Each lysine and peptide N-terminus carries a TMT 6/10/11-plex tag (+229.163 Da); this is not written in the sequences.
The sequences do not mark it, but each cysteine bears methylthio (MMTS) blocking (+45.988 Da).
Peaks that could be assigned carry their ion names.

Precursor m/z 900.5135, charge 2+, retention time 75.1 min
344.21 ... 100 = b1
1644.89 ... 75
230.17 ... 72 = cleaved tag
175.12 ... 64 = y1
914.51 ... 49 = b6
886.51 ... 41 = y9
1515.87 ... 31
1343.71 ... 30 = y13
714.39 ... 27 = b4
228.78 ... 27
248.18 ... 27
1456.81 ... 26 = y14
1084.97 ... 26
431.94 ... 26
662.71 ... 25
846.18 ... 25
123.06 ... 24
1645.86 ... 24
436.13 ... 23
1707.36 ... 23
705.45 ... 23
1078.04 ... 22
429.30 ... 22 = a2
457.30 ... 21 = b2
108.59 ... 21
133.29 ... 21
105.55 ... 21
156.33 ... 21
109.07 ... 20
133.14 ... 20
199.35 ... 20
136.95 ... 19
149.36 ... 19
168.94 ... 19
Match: NIQESIVANVVSAAR (prob. 0.90)
Chemical formula: C74[13C]4H135N22[15N]O25
Theoretical neutral mass: 1799.0104 Da
Share of listed intensity explained: 43%
Cleavages seen: 5 of 14
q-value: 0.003
Species: Oryctolagus cuniculus
Observed mass: 1799.012 Da

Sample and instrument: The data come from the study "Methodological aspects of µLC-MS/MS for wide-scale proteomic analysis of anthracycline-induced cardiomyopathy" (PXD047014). The sample under study is from Oryctolagus cuniculus. Sample conditions: strain: New Zealand White; material: left ventricular myocardium; tmt channels: daunorubicin-treated and saline control, 3 animals each. Digestion was done with trypsin. Instrument: Q Exactive, HCD.